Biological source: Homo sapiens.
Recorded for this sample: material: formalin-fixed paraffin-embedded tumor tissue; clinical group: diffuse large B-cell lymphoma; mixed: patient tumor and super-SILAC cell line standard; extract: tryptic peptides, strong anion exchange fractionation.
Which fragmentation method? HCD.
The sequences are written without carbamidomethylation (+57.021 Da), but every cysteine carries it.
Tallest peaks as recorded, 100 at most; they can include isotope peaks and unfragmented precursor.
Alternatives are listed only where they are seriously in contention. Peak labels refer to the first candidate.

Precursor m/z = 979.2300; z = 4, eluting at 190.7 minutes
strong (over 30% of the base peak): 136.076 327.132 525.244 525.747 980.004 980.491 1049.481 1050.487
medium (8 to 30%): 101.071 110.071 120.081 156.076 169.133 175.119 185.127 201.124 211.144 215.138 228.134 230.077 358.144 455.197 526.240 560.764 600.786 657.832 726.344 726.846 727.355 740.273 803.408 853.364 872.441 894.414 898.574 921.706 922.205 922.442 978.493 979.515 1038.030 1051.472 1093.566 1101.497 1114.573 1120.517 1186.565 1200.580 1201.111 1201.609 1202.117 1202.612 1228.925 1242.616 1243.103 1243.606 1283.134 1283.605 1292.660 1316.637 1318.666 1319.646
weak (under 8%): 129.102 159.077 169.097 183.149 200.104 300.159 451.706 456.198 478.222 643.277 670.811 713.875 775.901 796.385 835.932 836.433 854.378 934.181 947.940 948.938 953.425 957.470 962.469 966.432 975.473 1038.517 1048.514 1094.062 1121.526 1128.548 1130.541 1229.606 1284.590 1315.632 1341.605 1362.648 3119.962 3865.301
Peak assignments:
101.07 imm(Q)
110.07 imm(H)
120.08 imm(F)
136.08 imm(Y)
156.08 y_1+
159.08 internal SA
169.10 internal AP
200.10 internal AQ
201.12 internal IS
228.13 internal QV
230.08 b_2+
327.13 b_3+
358.14 internal PME
455.20 internal PPME
456.20 internal PPME isotope
525.24 y_9++
525.75 y_9++ isotope
560.76 y_10++
670.81 y_12++
740.27 y_6+
853.36 y_7+
921.71 y_35++++
1049.48 y_9+
1050.49 y_9+ isotope
1120.52 y_10+
1121.53 y_10+ isotope
1229.61 b_35+++
1242.62 y_23++
1283.13 y_24-H2O++
1283.61 y_11+
1315.63 b_26++
ID: NDPPMEAAGFTAQVIILNHPGQISAGYAPVLDCHTAH as its M+1 isotope
How sure: 85%
Mods: only the fixed ones
Chemical formula: C172H262N48O53S2
Calculated mass: 3911.8723 Da
Intensity explained: 47%
Bond coverage: 11 of 36
Species: Homo sapiens
Residues the ladder does not order: N1-D2, P4-V14, I15-A25, P29-V30, D32-T35